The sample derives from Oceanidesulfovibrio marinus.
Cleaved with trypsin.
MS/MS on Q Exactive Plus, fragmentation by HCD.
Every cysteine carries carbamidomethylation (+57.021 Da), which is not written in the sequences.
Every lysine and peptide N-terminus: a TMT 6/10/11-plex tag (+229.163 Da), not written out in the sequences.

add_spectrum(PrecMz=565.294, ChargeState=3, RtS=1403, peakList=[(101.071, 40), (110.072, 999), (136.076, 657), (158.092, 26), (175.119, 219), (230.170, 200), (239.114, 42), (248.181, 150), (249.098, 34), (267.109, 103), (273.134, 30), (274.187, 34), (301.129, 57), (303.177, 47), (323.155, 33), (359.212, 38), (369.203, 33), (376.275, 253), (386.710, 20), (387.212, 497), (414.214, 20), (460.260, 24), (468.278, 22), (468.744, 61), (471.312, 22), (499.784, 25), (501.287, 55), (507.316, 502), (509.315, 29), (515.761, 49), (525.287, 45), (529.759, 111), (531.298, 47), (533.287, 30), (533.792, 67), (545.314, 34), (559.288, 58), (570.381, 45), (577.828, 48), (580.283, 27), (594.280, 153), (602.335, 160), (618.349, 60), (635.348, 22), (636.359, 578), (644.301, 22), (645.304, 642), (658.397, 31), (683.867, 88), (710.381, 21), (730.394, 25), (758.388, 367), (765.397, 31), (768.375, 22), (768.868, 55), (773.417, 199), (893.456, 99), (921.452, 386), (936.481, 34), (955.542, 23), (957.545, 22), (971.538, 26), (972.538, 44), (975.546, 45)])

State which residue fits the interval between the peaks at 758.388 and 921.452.
The difference is 163.064, which corresponds to tyrosine (Y), residue mass 163.063.

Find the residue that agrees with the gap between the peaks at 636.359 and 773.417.
A gap of 137.058 fits histidine (H), residue mass 137.059.

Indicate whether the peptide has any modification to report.
The answer is no.

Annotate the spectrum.
m/z 376.275: y1+
m/z 507.316: y2+
m/z 636.359: y3+
m/z 773.417: y4+
m/z 387.212: y4++
m/z 936.481: y5+
m/z 468.744: y5++
m/z 525.287: y6++
m/z 359.212: b1+
m/z 645.304: b4+
m/z 758.388: b5+
m/z 921.452: b6+
m/z 529.759: b7++
m/z 594.280: b8++
m/z 618.349: y3-H2O+
m/z 730.394: a5+
m/z 893.456: a6+
m/z 559.288: parent-H2O+++
m/z 239.114: int HE-CO
m/z 249.098: int HE-H2O
m/z 267.109: int HE
m/z 273.134: int YH-CO
m/z 301.129: int YH
m/z 414.214: int LYH
m/z 110.072: immonium H
m/z 136.076: immonium Y
m/z 230.170: intact tag

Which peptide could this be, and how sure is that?
EGNDLYHEMK
Match confidence: almost certain

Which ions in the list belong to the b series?
b1, b4, b5, b6, b7 and b8.

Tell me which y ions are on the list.
y1, y2, y3, y4, y5 and y6.

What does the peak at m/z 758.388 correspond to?
Assignment for m/z 758.388: b5+, i.e. the first 5 residues (EGNDL), charge 1+.